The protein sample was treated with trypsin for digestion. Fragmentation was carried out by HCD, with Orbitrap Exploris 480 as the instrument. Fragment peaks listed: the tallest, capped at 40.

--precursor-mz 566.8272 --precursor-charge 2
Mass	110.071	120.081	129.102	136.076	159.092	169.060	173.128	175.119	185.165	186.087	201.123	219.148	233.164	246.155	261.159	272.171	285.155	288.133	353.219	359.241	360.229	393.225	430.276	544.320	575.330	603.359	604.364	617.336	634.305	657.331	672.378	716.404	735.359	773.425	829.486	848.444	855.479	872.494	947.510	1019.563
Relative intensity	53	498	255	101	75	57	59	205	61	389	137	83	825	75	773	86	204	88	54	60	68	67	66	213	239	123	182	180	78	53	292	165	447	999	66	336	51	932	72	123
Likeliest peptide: LFVTQNALAR
Confidence in the match: high
Formula: C51H85N15O14
Bond coverage: 9 of 9
Fragment ions:
773.425: y7+
872.494: y8+
233.164: a2+
261.159: b2+
120.081: imm. F
672.378: y6+
544.320: y5+
175.119: y1+
201.123: int. VT
1019.563: y9+
246.155: y2+
360.229: b3+
430.276: y4+
359.241: y3+
173.128: int. VT-CO
Probable second peptide in the scan: ANVIC(cam)PGFVR (2+), giving b2+ 186.087, b3+ 285.155, y5+ 575.330, y6+ 735.359, y7+ 848.444, y8+ 947.510